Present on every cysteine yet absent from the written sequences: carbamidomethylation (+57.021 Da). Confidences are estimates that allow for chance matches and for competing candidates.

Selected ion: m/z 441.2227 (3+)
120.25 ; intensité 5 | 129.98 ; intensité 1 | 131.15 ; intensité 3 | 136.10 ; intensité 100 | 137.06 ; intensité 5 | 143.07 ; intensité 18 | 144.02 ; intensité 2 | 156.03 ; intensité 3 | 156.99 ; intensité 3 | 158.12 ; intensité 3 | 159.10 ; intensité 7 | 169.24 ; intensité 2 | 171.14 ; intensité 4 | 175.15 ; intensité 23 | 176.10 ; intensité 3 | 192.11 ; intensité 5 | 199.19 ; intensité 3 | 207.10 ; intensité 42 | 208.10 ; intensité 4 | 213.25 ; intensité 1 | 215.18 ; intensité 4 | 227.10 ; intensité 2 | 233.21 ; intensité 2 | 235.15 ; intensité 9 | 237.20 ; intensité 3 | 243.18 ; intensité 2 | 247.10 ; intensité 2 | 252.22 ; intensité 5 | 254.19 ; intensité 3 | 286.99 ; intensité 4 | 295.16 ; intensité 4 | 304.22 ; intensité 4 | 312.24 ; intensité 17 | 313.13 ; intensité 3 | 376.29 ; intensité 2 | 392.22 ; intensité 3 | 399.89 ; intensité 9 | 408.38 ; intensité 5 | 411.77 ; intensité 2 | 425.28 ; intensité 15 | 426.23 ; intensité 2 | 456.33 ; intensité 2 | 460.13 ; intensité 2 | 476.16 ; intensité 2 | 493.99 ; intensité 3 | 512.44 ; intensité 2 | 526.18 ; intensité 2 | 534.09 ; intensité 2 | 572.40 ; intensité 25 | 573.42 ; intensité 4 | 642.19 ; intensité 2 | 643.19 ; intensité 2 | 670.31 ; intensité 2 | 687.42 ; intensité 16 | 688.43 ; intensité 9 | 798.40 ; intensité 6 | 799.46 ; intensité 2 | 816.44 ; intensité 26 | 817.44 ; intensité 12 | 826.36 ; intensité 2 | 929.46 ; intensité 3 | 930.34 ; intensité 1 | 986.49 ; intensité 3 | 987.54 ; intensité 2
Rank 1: AYTGIEDFLHR
How sure: 99%
Mods: none; Molecular formula: C60H88N16O18; Calculated mass: 1320.6463 Da; Precursor mass error: +0.0 ppm; Share of listed intensity explained: 73%; Bond coverage: 9 of 10; Source protein: Cysteine--tRNA ligase (cysS, A0R558); Precursor neutral mass: 1320.646 Da
Annotation: y1 (175.15), y2 (312.24), y3 (425.28), y4 (572.40), y5 (687.42), y6 (816.44), y7 (929.46), y8 (986.49), y8^2+ (493.99), b2 (235.15), y1-NH3 (158.12), y2-NH3 (295.16), y6-H2O (798.40), y6-H2O^2+ (399.89), a2 (207.10), imm. F (120.25), imm. Y (136.10), y3 isotope (426.23), y4 isotope (573.42), y5 isotope (688.43), y6-H2O isotope (799.46), y6 isotope (817.44), y7 isotope (930.34), y8 isotope (987.54)

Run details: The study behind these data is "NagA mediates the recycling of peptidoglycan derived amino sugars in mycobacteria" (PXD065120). The sample derives from Mycolicibacterium smegmatis. Sample conditions: material: whole cells; medium: Middlebrook 7H9; time: mid-exponential phase (OD600 0.8); genotype: wild type. Protease for the digest: trypsin. Run on Orbitrap Fusion. MS2 resolution: low (0.5 m/z tolerance).